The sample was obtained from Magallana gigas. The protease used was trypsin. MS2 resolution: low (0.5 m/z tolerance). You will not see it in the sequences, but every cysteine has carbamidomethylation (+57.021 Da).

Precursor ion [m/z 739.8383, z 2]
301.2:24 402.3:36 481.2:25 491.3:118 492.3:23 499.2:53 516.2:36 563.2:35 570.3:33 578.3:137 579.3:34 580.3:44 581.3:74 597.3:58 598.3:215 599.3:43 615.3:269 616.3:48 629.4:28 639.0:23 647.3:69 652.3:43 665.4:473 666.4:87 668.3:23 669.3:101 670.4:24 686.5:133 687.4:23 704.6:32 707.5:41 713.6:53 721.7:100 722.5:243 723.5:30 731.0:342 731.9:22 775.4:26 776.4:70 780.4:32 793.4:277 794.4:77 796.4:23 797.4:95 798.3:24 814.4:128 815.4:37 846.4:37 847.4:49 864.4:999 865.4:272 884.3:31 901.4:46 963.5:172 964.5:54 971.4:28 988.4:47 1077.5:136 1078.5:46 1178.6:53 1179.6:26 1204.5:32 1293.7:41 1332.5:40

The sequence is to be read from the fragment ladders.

Neutral precursor mass: 1477.662 Da, from m/z 739.8383 at charge 2+.

y series read C-terminus first; origin at water plus a proton (19.018):
y? 491.3: +472.3 = a gap, not read here
y? 578.3: +87.0 = S
y? 665.4: +87.1 = S
y? 793.4: +128.0 = K/Q
y? 864.4: +71.0 = A
y? 963.5: +99.1 = V
y? 1077.5: +114.0 = N
y? 1178.6: +101.1 = T
y? 1293.7: +115.1 = D
Final y -> MH+: 185.0 = maybe A + N, or G + K/Q; order not shown

The b series goes from the N-terminus, and its starting value is a proton (1.007):
b? 301.2: +300.2 = maybe H + Y, or N + W; order not shown
b? 402.3: +101.1 = T
b? 516.2: +113.9 = N
b? 615.3: +99.1 = V
b? 686.5: +71.2 = A
b? 814.4: +127.9 = K/Q
b? 901.4: +87.0 = S
b? 988.4: +87.0 = S
b? 1204.5: +216.1 = maybe D + T, or E + S; order not shown
b? 1332.5: +128.0 = K/Q
Gap between the last b ion and the whole peptide (MH+, less water): 128.2 = K/Q

From these steps alone: {185.0}DTNVA(K/Q)SS{216.1}(K/Q)(K/Q).

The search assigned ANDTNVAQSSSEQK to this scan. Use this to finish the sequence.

185.0 Da is AN, whose residues add up to 185.080.
216.1 Da is SE, whose residues add up to 216.075.
Calculated mass 1477.664 Da; observed 1477.662 Da.

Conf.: 99%
Peak assignments: 301.2 b3; 402.3 b4; 491.3 y4; 492.3 y4 isotope; 499.2 b5-17; 516.2 b5; 578.3 y5; 579.3 y5 isotope; 597.3 b6-18; 598.3 b6-17; 599.3 b6-17 isotope; 615.3 b6; 616.3 b6 isotope; 665.4 y6; 666.4 y6 isotope; 668.3 b7-18; 669.3 b7-17; 670.4 b7-17 isotope; 686.5 b7; 687.4 b7 isotope; 731.0 parent-18^2; 775.4 y7-18; 776.4 y7-17; 793.4 y7; 794.4 y7 isotope; 796.4 b8-18; 797.4 b8-17; 798.3 b8-17 isotope; 814.4 b8; 815.4 b8 isotope; 846.4 y8-18; 847.4 y8-17; 864.4 y8; 865.4 y8 isotope; 884.3 b9-17; 901.4 b9; 963.5 y9; 964.5 y9 isotope; 971.4 b10-17; 988.4 b10; 1077.5 y10; 1078.5 y10 isotope; 1178.6 y11; 1179.6 y11 isotope; 1204.5 b12; 1293.7 y12; 1332.5 b13